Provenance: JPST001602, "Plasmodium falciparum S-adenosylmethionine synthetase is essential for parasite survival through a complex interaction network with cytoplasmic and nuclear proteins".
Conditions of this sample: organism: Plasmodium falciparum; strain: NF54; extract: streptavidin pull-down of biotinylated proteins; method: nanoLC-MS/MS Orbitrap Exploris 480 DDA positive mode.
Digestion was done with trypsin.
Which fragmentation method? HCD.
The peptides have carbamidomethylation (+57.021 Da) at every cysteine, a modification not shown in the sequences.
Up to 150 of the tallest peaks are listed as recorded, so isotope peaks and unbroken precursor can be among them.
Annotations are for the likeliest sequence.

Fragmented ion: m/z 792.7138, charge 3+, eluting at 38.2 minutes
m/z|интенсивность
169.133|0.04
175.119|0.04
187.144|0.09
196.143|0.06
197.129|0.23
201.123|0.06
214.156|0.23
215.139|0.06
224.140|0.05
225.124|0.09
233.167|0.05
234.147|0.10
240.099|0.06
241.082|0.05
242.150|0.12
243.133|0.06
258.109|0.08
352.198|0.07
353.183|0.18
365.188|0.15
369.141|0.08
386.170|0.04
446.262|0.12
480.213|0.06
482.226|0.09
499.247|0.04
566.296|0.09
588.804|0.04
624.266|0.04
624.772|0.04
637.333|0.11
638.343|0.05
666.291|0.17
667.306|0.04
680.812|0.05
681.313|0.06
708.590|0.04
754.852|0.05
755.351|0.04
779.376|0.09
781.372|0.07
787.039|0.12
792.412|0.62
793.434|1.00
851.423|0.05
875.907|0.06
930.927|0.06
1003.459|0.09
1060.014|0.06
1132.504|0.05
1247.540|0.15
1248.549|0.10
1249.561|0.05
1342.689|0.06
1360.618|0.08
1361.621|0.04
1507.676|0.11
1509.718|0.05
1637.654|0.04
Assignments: 214.16 (a2), 353.18 (b3-17), 666.29 (y5), 365.19 (y3), 1247.54 (y10), 242.15 (b2), 787.04 (parent-17^3+), 1507.68 (y12), 234.15 (y2), 1248.55 (y10 iso1), 1003.46 (y8), 482.23 (b4-17), 779.38 (y6), 225.12 (b2-17), 258.11 (int. QE), 1360.62 (y11), 352.20 (b3-18), 240.10 (int. QE-18), 243.13 (int. LE), 681.31 (y11^2+ iso1), 930.93 (y15-17^2+), 480.21 (y4), 215.14 (int. LE-28), 680.81 (y11^2+), 1249.56 (y10 iso2), 224.14 (b2-18), 1132.50 (y9), 851.42 (b7-18), 1361.62 (y11 iso1), 499.25 (b4), 624.27 (y10^2+), 624.77 (y10^2+ iso1)
Candidate sequences:
  QLQEQLEFLDESHIWDMSK (prob. 99%)
Calculated mass: 2375.1104 Da
Explained intensity: 46%
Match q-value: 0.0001
Observed mass: 2375.120 Da
Residues whose order the peaks leave open: Q1-L2, Q3-E4, Q5-E7, S12-H13, S18-K19